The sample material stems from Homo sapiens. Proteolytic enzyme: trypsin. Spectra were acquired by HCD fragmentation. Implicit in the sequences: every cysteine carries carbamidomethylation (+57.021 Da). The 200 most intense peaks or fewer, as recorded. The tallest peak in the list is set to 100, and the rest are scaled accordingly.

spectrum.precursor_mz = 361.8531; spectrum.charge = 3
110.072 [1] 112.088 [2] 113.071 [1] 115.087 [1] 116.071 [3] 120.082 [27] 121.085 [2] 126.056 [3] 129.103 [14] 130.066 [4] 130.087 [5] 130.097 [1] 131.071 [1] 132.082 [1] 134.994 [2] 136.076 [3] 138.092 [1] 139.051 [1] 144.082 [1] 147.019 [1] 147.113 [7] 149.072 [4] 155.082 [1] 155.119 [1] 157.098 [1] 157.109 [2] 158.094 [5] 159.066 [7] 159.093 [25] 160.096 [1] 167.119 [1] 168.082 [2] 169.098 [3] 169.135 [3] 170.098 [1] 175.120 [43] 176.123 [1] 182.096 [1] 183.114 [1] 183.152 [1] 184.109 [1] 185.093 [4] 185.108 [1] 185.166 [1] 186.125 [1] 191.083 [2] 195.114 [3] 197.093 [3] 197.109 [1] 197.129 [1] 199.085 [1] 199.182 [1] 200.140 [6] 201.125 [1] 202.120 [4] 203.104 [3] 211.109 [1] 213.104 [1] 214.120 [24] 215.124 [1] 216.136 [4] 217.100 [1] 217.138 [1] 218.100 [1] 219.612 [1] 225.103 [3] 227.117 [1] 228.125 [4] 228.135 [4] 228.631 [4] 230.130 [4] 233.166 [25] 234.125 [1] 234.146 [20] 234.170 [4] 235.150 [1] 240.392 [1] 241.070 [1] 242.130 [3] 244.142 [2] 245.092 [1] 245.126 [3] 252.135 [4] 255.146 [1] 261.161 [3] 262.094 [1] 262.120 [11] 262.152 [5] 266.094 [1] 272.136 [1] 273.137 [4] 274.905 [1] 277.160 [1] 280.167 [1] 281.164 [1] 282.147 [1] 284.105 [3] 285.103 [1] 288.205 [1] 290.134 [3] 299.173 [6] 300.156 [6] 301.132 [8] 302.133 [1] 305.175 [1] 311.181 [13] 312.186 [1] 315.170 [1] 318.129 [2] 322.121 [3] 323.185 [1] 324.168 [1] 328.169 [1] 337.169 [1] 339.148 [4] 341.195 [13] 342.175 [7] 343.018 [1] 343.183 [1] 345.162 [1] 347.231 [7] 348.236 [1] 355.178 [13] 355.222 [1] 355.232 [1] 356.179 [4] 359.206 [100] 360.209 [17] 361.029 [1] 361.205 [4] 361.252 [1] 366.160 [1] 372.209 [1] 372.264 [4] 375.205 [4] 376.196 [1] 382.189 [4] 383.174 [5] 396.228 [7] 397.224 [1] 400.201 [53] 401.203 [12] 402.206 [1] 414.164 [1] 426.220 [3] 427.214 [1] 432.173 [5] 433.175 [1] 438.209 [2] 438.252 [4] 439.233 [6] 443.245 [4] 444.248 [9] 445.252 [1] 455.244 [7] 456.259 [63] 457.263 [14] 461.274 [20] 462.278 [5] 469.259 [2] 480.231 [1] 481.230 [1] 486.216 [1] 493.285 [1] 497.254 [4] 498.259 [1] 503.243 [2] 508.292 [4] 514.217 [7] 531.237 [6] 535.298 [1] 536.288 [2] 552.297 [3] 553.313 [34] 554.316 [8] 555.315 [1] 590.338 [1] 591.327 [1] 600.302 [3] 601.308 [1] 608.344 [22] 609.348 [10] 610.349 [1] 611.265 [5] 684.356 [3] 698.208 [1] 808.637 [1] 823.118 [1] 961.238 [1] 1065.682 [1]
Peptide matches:
  VNWMPPPSR, 99%
Calculated mass: 1082.5331 Da | Precursor error: +4.0 ppm | Explained intensity: 54% | Bonds covered: 7 of 8 | Stretches of unproven order: V1-N2
What each peak is: y1 at 175.120, y2 at 262.152, y3 at 359.206, y4 at 456.259, y4++ at 228.631, y5 at 553.313, y5++ at 277.160, y6 at 684.356, b2 at 214.120, b3 at 400.201, b4 at 531.237, y1-H2O at 157.109, y1-NH3 at 158.094, y2-H2O at 244.142, y2-NH3 at 245.126, y3-H2O at 341.195, y3-NH3 at 342.175, y4-H2O at 438.252, y4-NH3 at 439.233, y5-H2O at 535.298, y5-NH3 at 536.288, b2-NH3 at 197.093, b3-H2O at 382.189, b3-NH3 at 383.174, b4-NH3 at 514.217, b5-NH3 at 611.265, a2 at 186.125, a3 at 372.209, a4 at 503.243, int. PS-CO at 157.098, int. PP-CO at 167.119, int. PS at 185.093, int. PP at 195.114, int. NW-CO at 273.137, int. PPS at 282.147, int. WM-CO at 290.134, int. NW at 301.132, int. WM at 318.129, int. NWM at 432.173, imm(R-NH3) at 112.088, imm(W) at 159.093, imm(W) iso1 at 160.096, y1 iso1 at 176.123, b2 iso1 at 215.124, int. NW iso1 at 302.133, y3 iso1 at 360.209, b3 iso1 at 401.203, b3 iso2 at 402.206, int. NWM iso1 at 433.175, y4 iso1 at 457.263, y5 iso1 at 554.316, y5 iso2 at 555.315